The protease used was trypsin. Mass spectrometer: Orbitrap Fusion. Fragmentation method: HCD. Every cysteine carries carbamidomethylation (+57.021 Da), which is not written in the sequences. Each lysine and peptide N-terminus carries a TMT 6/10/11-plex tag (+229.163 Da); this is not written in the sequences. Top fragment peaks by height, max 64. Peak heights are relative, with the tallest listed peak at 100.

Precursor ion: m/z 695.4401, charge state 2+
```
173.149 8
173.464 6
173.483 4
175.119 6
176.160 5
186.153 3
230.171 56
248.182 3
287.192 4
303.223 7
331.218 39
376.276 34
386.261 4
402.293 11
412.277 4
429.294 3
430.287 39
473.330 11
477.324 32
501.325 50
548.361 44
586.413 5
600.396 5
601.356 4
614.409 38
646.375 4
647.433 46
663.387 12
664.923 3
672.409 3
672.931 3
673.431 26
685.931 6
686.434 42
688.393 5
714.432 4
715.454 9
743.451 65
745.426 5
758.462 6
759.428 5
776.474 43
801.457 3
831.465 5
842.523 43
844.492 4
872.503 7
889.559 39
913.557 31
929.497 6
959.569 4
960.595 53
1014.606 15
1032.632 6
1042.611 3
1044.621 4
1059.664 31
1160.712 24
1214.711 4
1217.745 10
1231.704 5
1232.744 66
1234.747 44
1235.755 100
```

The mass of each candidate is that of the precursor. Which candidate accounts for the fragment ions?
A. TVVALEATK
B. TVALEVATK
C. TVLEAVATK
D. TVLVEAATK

B
How many b and y ions match? 11 for A, 16 for B, 13 for C and 10 for D.

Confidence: high, 99%
Peaks accounted for:
mz,ion
230.171,cleaved tag
303.223,a1
331.218,b1
376.276,y1
402.293,a2
412.277,b2-H2O
430.287,b2
473.330,a3
477.324,y2
501.325,b3
548.361,y3
586.413,a4
614.409,b4
647.433,y4
686.434,prec-H2O^2
715.454,a5
743.451,b5
758.462,y5-H2O
776.474,y5
842.523,b6
889.559,y6
913.557,b7
960.595,y7
1014.606,b8
1059.664,y8